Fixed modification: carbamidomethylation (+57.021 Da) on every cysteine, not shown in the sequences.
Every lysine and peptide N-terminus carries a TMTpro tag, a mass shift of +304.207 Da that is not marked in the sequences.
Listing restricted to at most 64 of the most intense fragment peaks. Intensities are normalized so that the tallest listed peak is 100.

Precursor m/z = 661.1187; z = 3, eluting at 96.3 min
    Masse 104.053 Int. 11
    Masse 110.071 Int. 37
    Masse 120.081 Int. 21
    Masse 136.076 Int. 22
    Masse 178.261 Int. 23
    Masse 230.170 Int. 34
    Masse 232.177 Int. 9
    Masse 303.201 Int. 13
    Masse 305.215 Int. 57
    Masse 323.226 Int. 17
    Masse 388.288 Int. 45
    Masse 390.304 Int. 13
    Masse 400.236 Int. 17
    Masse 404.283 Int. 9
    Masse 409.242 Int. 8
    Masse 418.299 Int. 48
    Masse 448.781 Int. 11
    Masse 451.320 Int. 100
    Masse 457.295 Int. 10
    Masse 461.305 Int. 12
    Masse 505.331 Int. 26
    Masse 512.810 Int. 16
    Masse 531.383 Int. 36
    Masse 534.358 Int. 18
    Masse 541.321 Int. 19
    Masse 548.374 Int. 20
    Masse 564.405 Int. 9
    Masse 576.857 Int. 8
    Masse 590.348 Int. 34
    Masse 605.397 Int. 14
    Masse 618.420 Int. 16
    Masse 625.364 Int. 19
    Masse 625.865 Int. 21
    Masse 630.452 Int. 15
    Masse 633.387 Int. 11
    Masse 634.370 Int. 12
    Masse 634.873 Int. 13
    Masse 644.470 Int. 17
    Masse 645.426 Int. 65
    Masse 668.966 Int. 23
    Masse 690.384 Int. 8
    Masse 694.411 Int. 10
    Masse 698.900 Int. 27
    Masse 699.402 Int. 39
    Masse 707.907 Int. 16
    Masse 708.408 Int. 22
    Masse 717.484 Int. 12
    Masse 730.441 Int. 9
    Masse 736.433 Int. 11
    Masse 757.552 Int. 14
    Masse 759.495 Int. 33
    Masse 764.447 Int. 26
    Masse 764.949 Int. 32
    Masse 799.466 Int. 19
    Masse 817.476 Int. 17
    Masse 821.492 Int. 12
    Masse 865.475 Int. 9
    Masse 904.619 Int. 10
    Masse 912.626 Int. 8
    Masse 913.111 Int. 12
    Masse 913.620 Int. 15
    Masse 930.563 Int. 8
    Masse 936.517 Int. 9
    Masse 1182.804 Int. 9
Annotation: y1 = 451.32, y2 = 548.37, y3 = 645.43, b1 = 418.30, b2 = 531.38, b3 = 644.47, b4 = 757.55, b5 = 904.62, b6++ = 668.97, a1 = 390.30, immonium F = 120.08, intact tag = 305.22
Possible sequences:
1. ILLLFKPPK	0.99
Molecular formula: C79[13C]21H168N14[15N]6O19
Error: +1.1 ppm
Intensity explained: 32%
Bond coverage: 8 of 8
Protein's organism: Mus musculus
Measured neutral mass: 1980.334 Da
Order not fixed by the main ion series: none

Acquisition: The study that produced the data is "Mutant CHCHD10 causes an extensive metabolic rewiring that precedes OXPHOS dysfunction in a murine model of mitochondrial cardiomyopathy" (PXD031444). This one is from Mus musculus. Experimental condition: material: heart. Proteolytic enzyme: trypsin. Note that the data were acquired on Orbitrap Fusion Lumos with HCD fragmentation.